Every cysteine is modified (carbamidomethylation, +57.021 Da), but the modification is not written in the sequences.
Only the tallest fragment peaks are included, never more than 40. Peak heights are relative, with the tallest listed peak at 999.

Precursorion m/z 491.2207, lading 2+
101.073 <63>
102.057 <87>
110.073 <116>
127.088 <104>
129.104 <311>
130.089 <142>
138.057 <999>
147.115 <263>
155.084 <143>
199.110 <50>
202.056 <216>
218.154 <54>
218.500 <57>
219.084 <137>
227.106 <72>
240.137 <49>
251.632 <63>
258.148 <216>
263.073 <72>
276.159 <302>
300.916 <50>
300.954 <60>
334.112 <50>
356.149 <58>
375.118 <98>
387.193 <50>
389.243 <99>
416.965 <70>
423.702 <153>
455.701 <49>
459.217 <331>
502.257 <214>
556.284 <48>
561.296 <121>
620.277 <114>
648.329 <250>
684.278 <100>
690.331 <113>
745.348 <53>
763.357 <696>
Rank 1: AM(+15.99)DSGDIEK, probability 99%
Mods: oxidation on M2
Molecular formula: C38H64N10O18S
Precursor error: +15.0 ppm
Protein: Large ribosomal subunit assembly factor BipA (typA, A0AAW9JUU0)
Position in protein: 44-52
Observed mass: 980.427 Da
Order not shown by the fragments: G5-D6
Identified fragments: imm(E) (102.06); y1-18 (129.10); y1-17 (130.09); y1 (147.12); b2-64 (155.08); b2 (219.08); y2-18 (258.15); y2 (276.16); b3 (334.11); internal DSGD (375.12); y3 (389.24); y8-64^2+ (423.70); y8^2+ (455.70); precursor-64^2+ (459.22); y5 (561.30); y6 (648.33); y7-18 (745.35); y7 (763.36)

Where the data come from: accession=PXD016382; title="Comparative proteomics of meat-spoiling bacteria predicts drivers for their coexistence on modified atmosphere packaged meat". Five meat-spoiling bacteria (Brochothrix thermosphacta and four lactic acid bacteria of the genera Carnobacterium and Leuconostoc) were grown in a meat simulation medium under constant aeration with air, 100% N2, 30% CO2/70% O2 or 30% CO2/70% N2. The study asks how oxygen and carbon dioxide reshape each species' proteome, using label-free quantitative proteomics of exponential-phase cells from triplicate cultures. Experimental condition: material: bacterial cells; medium: meat simulation medium; time: exponential growth phase. The peptides result from digestion with trypsin. Acquisition details: instrument Q Exactive HF-X, fragmentation HCD.